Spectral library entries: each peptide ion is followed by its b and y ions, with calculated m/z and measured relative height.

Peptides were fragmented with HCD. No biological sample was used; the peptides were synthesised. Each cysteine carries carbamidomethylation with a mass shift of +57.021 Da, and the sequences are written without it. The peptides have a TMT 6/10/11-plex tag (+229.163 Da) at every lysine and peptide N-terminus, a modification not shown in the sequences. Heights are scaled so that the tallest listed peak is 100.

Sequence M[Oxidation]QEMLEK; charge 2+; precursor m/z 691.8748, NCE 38
376.276 <100> y1
377.206 <21> b1
505.318 <51> y2
618.402 <47> y3
634.307 <9> b3
749.443 <44> y4
765.347 <7> b4
878.485 <25> y5
1006.544 <25> y6

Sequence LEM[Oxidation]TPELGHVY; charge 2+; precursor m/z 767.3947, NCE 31
182.081 <2> y1
281.150 <2> y2
343.254 <6> b1
418.208 <12> y3
472.297 <7> b2
475.230 <6> y4
588.314 <4> y5
619.332 <4> b3
627.323 <78> b9^2
676.858 <29> b10^2
720.380 <26> b4
814.409 <7> y7
946.475 <36> b6
1059.559 <31> b7
1116.581 <100> b8
1253.640 <3> b9

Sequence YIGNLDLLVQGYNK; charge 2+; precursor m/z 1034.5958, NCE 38
376.276 <37> y1
393.234 <100> b1
490.319 <32> y2
506.318 <37> b2
563.339 <17> b3
653.382 <13> y3
677.382 <32> b4
710.403 <41> y4
790.466 <11> b5
838.462 <30> y5
905.493 <57> b6
937.530 <19> y6
1018.577 <25> b7
1050.615 <11> y7
1131.661 <20> b8
1163.699 <11> y8
1230.729 <10> b9
1278.725 <5> y9
1358.788 <3> b10
1391.810 <2> y10
1415.810 <1> b11
1562.874 <3> y12

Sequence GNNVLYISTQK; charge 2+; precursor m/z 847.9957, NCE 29
287.192 <15> b1
376.276 <69> y1
401.235 <22> b2
504.334 <32> y2
515.278 <52> b3
605.382 <32> y3
614.346 <91> b4
692.414 <100> y4
727.430 <85> b5
805.498 <50> y5
890.493 <67> b6
968.561 <53> y6
1003.577 <41> b7
1081.646 <41> y7
1090.609 <11> b8
1180.714 <8> y8
1191.657 <5> b9
1294.757 <5> y9
1319.716 <8> b10
1408.800 <4> y10

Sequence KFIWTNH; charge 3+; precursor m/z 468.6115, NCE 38
156.077 <100> y1
270.120 <8> y2
294.218 <14> b1^2
367.752 <42> b2^2
371.167 <2> y3
424.294 <69> b3^2
517.334 <32> b4^2
557.247 <1> y4
567.857 <20> b5^2
587.428 <6> b1
624.879 <11> b6^2
734.497 <5> b2
847.581 <5> b3

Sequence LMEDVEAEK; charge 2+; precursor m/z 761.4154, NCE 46
343.254 <78> b1
376.276 <30> y1
474.295 <24> b2
505.318 <11> y2
576.355 <17> y3
603.337 <19> b3
705.398 <7> y4
718.364 <100> b4
804.466 <5> y5
817.433 <11> b5
919.493 <3> y6
946.475 <12> b6
1017.512 <2> b7
1048.536 <1> y7

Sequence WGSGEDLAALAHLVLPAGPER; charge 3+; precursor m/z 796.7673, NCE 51
175.119 <21> y1
401.214 <2> y3
416.250 <13> b1
458.236 <6> y4
473.271 <8> b2
529.273 <2> y5
560.303 <11> b3
617.324 <8> b4
626.326 <15> y6
719.370 <2> b12^2
739.410 <8> y7
746.367 <14> b5
838.478 <9> y8
861.394 <100> b6
951.562 <5> y9
974.478 <14> b7
1045.515 <14> b8
1116.552 <10> b9
1229.636 <2> b10

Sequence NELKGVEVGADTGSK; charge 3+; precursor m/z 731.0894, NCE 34
344.213 <14> b1
376.276 <14> y1
463.308 <7> y2
472.302 <21> b4^2
473.256 <21> b2
500.813 <14> b5^2
520.329 <21> y3
550.347 <43> b6^2
586.340 <7> b3
614.869 <100> b7^2
621.377 <50> y4
664.403 <36> b8^2
692.914 <29> b9^2
728.432 <14> b10^2
736.404 <14> y5
785.946 <43> b11^2
864.462 <21> y7
963.531 <14> y8

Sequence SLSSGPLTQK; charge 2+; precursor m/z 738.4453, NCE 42
317.202 <100> b1
376.276 <62> y1
430.286 <48> b2
504.334 <34> y2
517.318 <46> b3
604.350 <28> b4
605.382 <42> y3
661.372 <47> b5
718.466 <5> y4
758.425 <7> b6
815.519 <17> y5
871.509 <18> b7
872.540 <22> y6
959.572 <10> y7
972.556 <9> b8
1046.604 <10> y8
1100.615 <4> b9
1159.688 <4> y9

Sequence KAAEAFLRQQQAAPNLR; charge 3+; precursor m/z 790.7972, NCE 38
175.119 <100> y1
288.203 <15> y2
294.218 <7> b1^2
385.219 <10> y7^2
402.246 <4> y3
429.776 <26> b4^2
465.295 <33> b5^2
499.299 <25> y4
538.829 <33> b6^2
570.336 <21> y5
587.428 <29> b1
595.371 <9> b7^2
641.373 <19> y6
647.871 <5> y11^2
658.465 <9> b2
673.421 <19> b8^2
729.502 <5> b3
756.923 <43> y13^2
769.432 <30> y7
801.480 <12> b10^2
858.545 <17> b4
865.509 <19> b11^2
892.482 <17> y16^2
897.490 <15> y8
901.028 <29> b12^2
929.582 <11> b5
936.546 <34> b13^2
1025.549 <20> y9
1042.094 <22> b15^2
1076.651 <8> b6
1098.636 <36> b16^2
1189.734 <7> b7